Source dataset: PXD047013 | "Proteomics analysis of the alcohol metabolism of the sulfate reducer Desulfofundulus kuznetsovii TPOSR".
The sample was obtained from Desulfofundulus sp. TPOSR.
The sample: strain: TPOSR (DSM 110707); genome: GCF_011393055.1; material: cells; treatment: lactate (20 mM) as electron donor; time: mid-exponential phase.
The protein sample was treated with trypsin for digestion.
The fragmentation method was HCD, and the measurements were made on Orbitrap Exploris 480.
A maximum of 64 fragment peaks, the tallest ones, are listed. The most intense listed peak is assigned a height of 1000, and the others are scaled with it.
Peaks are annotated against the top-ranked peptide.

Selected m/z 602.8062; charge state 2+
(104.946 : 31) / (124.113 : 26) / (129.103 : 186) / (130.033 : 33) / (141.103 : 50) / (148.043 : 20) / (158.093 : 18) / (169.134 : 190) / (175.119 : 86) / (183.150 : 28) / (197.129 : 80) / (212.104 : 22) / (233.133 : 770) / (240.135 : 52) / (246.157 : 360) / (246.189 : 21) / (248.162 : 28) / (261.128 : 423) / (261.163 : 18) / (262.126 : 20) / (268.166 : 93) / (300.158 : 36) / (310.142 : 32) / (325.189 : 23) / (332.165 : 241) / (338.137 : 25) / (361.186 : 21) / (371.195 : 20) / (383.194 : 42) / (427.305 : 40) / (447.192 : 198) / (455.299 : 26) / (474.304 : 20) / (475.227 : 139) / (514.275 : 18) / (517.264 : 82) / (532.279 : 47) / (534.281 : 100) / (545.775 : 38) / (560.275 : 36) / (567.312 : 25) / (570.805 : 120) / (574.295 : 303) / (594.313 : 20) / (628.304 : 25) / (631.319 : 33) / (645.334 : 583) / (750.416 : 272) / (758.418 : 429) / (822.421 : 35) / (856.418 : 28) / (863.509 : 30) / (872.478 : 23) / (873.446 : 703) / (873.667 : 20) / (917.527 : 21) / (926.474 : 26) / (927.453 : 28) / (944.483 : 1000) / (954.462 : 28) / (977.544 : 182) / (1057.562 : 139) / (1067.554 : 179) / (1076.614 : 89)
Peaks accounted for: 175.119 y1 | 246.157 y2 | 361.186 y3 | 475.227 y4 | 574.295 y5 | 645.334 y6 | 758.418 y7 | 873.446 y8 | 944.483 y9 | 1057.562 y10 | 261.128 b2 | 332.165 b3 | 447.192 b4 | 560.275 b5 | 631.319 b6 | 158.093 y1-NH3 | 628.304 y6-NH3 | 371.195 y7-NH3^2+ | 856.418 y8-NH3 | 926.474 y9-H2O | 927.453 y9-NH3 | 197.129 b2-CH4SO | 268.166 b3-CH4SO | 383.194 b4-CH4SO | 567.312 b6-CH4SO | 233.133 a2 | 532.279 a5 | 570.805 precursor-CH4SO^2+ | 300.158 int LAD
Possible peptides: {"M(+15.99)LADLAVNDAR": 0.99}
Elemental formula: C49H85N15O18S; Monoisotopic mass: 1203.5918 Da; Intensity explained: 75%; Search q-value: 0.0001; Source protein: Large ribosomal subunit protein bL20 (rplT, A0A1M6F744); Protein positions: 94-104; Observed mass: 1203.598 Da; Residues whose order the peaks leave open: none